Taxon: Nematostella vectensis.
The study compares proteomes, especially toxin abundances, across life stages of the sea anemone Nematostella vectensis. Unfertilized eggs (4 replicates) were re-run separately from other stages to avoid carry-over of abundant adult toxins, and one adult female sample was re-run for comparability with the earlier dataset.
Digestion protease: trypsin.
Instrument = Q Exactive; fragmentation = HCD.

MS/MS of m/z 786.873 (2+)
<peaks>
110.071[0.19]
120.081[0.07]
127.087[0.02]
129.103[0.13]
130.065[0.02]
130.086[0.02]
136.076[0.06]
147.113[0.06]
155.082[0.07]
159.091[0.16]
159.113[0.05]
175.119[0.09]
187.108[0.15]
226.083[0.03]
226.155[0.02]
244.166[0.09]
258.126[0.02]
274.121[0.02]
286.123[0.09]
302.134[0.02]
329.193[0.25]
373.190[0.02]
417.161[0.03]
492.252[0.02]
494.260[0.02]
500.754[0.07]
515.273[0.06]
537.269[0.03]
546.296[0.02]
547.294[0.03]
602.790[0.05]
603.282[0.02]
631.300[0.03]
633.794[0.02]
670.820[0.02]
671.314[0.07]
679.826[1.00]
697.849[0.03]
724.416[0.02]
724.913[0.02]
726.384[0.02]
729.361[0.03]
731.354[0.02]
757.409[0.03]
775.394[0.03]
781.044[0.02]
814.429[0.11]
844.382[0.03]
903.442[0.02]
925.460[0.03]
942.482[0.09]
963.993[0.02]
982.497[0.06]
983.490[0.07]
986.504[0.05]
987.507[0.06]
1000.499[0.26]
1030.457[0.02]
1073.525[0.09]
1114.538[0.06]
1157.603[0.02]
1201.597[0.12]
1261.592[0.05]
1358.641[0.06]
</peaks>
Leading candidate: DVPGMMQGGGKWPGR (prob. 99%)
Molecular formula: C67H105N21O19S2
Share of listed intensity explained: 57%
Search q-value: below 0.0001
From protein: DUF3456 domain-containing protein (NEMVEDRAFT_v1g240423, A7RSQ2)
Residues: 135-149
Species: Nematostella vectensis
Stretches of unproven order: G9-K11
Interpreted peaks:
<peaks>
110.071[0.19] [n/a]
120.081[0.07] [n/a]
127.087[0.02] [int. PG-CO]
129.103[0.13] [n/a]
130.065[0.02] [n/a]
130.086[0.02] [n/a]
136.076[0.06] [n/a]
147.113[0.06] [n/a]
155.082[0.07] [int. PG]
159.091[0.16] [W immonium]
159.113[0.05] [n/a]
175.119[0.09] [y1]
187.108[0.15] [a2]
226.083[0.03] [n/a]
226.155[0.02] [n/a]
244.166[0.09] [n/a]
258.126[0.02] [n/a]
274.121[0.02] [n/a]
286.123[0.09] [int. PGM]
302.134[0.02] [n/a]
329.193[0.25] [y3]
373.190[0.02] [n/a]
417.161[0.03] [int. PGMM]
492.252[0.02] [n/a]
494.260[0.02] [n/a]
500.754[0.07] [n/a]
515.273[0.06] [y4]
537.269[0.03] [y10^2]
546.296[0.02] [n/a]
547.294[0.03] [n/a]
602.790[0.05] [y11^2]
603.282[0.02] [n/a]
631.300[0.03] [y12^2]
633.794[0.02] [n/a]
670.820[0.02] [n/a]
671.314[0.07] [b13^2]
679.826[1.00] [y13^2]
697.849[0.03] [n/a]
724.416[0.02] [n/a]
724.913[0.02] [n/a]
726.384[0.02] [n/a]
729.361[0.03] [y14^2]
731.354[0.02] [n/a]
757.409[0.03] [y7]
775.394[0.03] [n/a]
781.044[0.02] [n/a]
814.429[0.11] [y8]
844.382[0.03] [n/a]
903.442[0.02] [n/a]
925.460[0.03] [y9-NH3]
942.482[0.09] [y9]
963.993[0.02] [n/a]
982.497[0.06] [n/a]
983.490[0.07] [n/a]
986.504[0.05] [n/a]
987.507[0.06] [n/a]
1000.499[0.26] [n/a]
1030.457[0.02] [n/a]
1073.525[0.09] [y10]
1114.538[0.06] [n/a]
1157.603[0.02] [n/a]
1201.597[0.12] [n/a]
1261.592[0.05] [y12]
1358.641[0.06] [y13]
</peaks>